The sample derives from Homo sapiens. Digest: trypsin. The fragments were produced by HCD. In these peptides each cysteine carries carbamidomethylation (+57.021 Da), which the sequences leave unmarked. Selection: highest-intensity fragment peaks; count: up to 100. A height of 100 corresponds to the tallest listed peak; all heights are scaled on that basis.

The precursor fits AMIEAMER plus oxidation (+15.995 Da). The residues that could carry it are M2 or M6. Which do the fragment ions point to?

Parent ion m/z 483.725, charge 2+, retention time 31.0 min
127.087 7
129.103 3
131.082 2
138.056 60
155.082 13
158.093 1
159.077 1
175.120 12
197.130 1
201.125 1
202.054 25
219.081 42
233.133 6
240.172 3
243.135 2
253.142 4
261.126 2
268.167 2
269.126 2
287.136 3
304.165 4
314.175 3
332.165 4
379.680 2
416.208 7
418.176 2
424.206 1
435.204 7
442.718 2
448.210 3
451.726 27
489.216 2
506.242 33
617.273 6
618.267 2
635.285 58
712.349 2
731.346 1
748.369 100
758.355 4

The modification resides on M2; written in full, AM[Oxidation]IEAMER. M2 fits b(2) at 219.081, y(5) at 635.285 and y(6) at 748.369; the alternative, M6, fails to.

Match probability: 99%
Ions assigned:
175.120,y(1) +R
304.165,y(2) +E
435.204,y(3) +M
506.242,y(4) +A
635.285,y(5) +E
748.369,y(6) +I
448.210,y(7)²⁺ +M[Oxidation]
219.081,b(2) +AM[Oxidation]
332.165,b(3) +I
158.093,y(1)-NH3
287.136,y(2)-NH3
418.176,y(3)-NH3
489.216,y(4)-NH3
617.273,y(5)-H2O
731.346,y(6)-NH3
416.208,y(7)-CH4SO²⁺
155.082,b(2)-CH4SO
268.167,b(3)-CH4SO
451.726,parent-CH4SO²⁺
233.133,internal M[Oxidation]I-CO
243.135,internal IE
261.126,internal M[Oxidation]I
314.175,internal IEA